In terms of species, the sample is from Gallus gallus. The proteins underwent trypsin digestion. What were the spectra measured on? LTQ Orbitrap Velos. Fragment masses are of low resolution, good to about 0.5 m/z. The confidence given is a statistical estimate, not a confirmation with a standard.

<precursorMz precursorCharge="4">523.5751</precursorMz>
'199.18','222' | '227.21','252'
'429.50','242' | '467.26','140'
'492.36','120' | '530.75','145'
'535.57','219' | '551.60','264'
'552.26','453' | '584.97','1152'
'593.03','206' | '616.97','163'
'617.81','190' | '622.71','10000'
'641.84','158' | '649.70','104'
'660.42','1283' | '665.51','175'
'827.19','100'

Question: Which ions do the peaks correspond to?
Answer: 429.50: y7^2+; 535.57: y9^2+; 593.03: y10^2+; 584.97: y15^3+; 622.71: y16^3+; 660.42: y17^3+; 227.21: b2; 552.26: b5; 199.18: a2

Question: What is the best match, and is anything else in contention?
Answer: LLLVLNKIDLVPKENLEK (prob. 99%)